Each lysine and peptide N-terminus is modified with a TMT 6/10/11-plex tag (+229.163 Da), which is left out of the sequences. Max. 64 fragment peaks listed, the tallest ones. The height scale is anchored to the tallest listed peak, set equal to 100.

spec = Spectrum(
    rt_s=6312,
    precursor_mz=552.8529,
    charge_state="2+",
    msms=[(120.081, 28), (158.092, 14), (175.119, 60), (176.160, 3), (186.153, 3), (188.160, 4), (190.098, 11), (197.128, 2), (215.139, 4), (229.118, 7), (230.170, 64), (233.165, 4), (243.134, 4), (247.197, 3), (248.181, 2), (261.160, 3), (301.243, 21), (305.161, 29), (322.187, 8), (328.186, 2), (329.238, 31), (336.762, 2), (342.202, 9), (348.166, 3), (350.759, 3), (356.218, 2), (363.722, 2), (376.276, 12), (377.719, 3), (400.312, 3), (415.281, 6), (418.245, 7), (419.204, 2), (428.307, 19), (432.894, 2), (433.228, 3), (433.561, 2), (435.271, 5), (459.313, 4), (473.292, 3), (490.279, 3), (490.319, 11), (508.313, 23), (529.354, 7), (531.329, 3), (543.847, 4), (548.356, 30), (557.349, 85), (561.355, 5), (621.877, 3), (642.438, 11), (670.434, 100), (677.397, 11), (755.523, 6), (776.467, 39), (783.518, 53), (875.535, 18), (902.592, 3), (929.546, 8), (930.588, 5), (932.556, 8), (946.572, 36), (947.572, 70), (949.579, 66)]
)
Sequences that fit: {"VVELLFR": "99%"}
Formula: C50[13C]4H90N11[15N]O12
Monoisotopic mass: 1103.6906 Da
Backbone bonds with an ion: 6 of 6
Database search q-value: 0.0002
Observed mass: 1103.691 Da
Fragment annotation: b4 = 670.434, b3 = 557.349, whole tag = 230.170, y1 = 175.119, b5 = 783.518, y6 = 776.467, b1 = 329.238, y4 = 548.356, y2-NH3 = 305.161, imm F = 120.081, a1 = 301.243, b2 = 428.307, y1-NH3 = 158.092, a4 = 642.438, y5 = 677.397, internal VEL = 342.202, y2 = 322.187, y3-NH3 = 418.245, internal VE = 229.118, a3 = 529.354, a5 = 755.523, y3 = 435.271, b6 = 930.588, internal LF-CO = 233.165, internal EL = 243.134, prec-H2O^2 = 543.847, internal EL-CO = 215.139, y4-NH3 = 531.329, internal LF = 261.160, a6 = 902.592, a2 = 400.312, internal ELL = 356.218

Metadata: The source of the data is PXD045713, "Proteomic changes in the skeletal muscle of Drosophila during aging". Species: Drosophila melanogaster. Sample conditions: run type: fraction series; strain: w1118; material: thorax (skeletal muscle), male; mixed conditions: age 1 week and 8 weeks; fraction: 15. Peptides were generated by digestion with trypsin. The instrument in this experiment was Orbitrap Fusion; ions were fragmented by HCD.